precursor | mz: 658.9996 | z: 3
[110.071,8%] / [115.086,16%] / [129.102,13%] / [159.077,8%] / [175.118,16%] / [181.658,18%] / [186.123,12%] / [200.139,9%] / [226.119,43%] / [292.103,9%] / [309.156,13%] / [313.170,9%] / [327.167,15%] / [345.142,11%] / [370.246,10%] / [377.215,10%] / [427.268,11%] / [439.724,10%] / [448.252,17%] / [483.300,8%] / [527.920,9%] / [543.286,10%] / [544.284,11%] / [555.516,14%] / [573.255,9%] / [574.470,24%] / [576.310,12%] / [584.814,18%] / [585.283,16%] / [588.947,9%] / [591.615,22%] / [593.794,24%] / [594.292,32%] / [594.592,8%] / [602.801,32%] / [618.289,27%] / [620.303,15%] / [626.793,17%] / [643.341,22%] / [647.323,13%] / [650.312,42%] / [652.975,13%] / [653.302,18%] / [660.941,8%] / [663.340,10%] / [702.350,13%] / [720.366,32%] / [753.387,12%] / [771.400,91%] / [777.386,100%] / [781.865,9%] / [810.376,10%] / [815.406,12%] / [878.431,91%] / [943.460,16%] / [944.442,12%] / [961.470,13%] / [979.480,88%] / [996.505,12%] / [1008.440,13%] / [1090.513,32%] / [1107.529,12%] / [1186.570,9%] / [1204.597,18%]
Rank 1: KAAVSE(cam)QPQTTGGSQATTR, toss-up; else (cam)-KAAVSEQPQTTGGSQATTR, long shot
Identified fragments for the leading candidate:
159.077: internal TG
175.118: y1
200.139: b2
226.119: internal QP
309.156: internal PQT-18
313.170: b6-18(2+)
327.167: internal PQT
370.246: b4
377.215: y3
439.724: y9(2+)
448.252: y4
576.310: y5
593.794: y12-18(2+)
594.292: y12-17(2+)
602.801: y12(2+)
643.341: b6
663.340: y6
702.350: y7-18
720.366: y7
753.387: b7-18
771.400: b7
777.386: y8
878.431: y9
961.470: y10-18
979.480: y10
996.505: b9
1090.513: y11-17
1107.529: y11
1186.570: y12-18
1204.597: y12

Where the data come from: Species sampled: Mus musculus. Experimental condition: material: keratinocytes; genotype: Cre-inducible TurboID-MAP3K1 transgenic. Proteolytic enzyme: trypsin. Spectra were recorded on Orbitrap Eclipse using HCD fragmentation.